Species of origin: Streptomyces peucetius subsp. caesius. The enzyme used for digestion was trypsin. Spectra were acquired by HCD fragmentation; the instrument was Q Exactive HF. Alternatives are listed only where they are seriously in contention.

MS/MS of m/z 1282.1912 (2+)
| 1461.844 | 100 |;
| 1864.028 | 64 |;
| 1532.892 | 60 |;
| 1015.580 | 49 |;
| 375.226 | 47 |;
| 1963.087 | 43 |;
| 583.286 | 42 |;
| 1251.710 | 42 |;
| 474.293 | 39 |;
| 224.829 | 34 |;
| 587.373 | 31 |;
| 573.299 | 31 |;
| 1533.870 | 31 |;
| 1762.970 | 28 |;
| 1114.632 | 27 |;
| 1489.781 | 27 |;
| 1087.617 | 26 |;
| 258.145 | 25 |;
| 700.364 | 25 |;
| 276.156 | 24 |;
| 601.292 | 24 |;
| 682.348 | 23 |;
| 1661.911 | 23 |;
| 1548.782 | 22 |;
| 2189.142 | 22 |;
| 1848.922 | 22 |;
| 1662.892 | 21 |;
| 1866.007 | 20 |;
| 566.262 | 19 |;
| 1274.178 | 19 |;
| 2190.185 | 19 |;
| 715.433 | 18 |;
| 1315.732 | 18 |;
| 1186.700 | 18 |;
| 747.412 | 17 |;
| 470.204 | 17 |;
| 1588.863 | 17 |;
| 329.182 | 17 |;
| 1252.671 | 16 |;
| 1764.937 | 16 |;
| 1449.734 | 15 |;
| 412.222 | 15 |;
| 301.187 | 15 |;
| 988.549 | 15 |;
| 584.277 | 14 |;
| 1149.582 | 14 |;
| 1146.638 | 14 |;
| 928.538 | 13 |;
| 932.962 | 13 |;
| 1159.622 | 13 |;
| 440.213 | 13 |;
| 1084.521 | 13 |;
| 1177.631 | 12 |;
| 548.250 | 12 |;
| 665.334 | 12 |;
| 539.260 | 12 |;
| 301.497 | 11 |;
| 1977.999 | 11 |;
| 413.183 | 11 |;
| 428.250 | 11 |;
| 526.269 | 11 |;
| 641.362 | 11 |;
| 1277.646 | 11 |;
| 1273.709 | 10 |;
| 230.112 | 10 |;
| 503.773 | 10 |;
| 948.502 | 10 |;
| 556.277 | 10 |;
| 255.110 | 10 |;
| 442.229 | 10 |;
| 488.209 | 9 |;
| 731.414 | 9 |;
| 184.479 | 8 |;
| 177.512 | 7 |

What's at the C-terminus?
K, lysine.

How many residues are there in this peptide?
Residues: 25.

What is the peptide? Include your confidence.
GSQTGGIVTTEAPIHVSNVQLVVEK
Confidence: 99%
Also possible: none

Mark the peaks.
230.112 -> QT internal, 255.110 -> b3-H2O, 258.145 -> y2-H2O, 276.156 -> y2, 329.182 -> TGGI internal, 375.226 -> y3, 413.183 -> b5-H2O, 470.204 -> b6-H2O, 474.293 -> y4, 488.209 -> b6, 573.299 -> a7, 583.286 -> b7-H2O, 584.277 -> b7-NH3, 587.373 -> y5, 601.292 -> b7, 682.348 -> b8-H2O, 700.364 -> b8, 715.433 -> y6, 731.414 -> y13^2+, 928.538 -> y8, 1015.580 -> y9, 1084.521 -> b12-H2O, 1114.632 -> y10, 1251.710 -> y11, 1449.734 -> b15, 1461.844 -> y13, 1532.892 -> y14, 1548.782 -> b16, 1661.911 -> y15, 1762.970 -> y16, 1848.922 -> b19, 1864.028 -> y17, 1963.087 -> y18, 2189.142 -> b22, 2190.185 -> y21

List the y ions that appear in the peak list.
y2, y3, y4, y5, y6, y8, y9, y10, y11, y13, y14, y15, y16, y17, y18 and y21.